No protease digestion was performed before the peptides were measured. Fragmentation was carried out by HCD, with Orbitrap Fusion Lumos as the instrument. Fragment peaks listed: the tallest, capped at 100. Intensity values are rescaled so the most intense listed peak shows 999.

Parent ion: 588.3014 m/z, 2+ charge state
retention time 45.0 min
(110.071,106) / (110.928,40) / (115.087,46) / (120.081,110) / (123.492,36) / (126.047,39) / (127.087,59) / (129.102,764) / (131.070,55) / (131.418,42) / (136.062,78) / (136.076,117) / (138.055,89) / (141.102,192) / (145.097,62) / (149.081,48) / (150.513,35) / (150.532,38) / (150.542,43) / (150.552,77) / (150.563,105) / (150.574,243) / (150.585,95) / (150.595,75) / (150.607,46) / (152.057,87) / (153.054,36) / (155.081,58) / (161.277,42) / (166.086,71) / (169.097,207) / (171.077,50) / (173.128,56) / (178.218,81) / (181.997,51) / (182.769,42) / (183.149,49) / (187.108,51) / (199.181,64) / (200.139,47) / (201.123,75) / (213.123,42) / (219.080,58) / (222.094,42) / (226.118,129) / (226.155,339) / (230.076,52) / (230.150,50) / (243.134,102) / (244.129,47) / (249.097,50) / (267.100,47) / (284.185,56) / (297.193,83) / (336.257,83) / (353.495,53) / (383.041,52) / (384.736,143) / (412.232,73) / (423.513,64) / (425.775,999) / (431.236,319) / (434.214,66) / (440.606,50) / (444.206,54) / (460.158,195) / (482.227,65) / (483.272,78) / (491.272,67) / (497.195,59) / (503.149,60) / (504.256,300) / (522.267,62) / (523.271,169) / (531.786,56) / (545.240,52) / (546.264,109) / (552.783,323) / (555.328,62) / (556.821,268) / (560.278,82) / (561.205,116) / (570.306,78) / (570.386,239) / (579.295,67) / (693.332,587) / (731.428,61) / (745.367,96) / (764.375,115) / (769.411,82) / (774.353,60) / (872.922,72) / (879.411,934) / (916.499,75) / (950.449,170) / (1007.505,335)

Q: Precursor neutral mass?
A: Taking the proton mass 1.00728 off the m/z and then multiplying by 2 gives 1174.588 Da.

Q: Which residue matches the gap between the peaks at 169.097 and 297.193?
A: That is a gap of 128.096, so it matches lysine (K) (residue mass 128.095).

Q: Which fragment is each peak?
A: 120.081 imm. F, 141.102 a2+, 169.097 b2+, 297.193 b3+, 412.232 int(PKW), 431.236 y4+, 483.272 b4+, 504.256 y8++, 546.264 y5+, 552.783 y9++, 579.295 p-H2O++, 693.332 y6+, 745.367 b6+, 879.411 y7+, 1007.505 y8+

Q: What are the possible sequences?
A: APKWFDGQRA
Confidence: 0.99
Alternative assignments: nothing close

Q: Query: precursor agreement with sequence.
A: We calculate m/z 588.3014, so the error is -0.1 ppm.

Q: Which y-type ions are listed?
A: y4, y5, y6, y7, y8 and y9.

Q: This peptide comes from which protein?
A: Putative neutrophil cytosol factor 1B (NCF1B, A6NI72), residues 78 to 87; the same sequence is also encoded elsewhere (other genes: 2).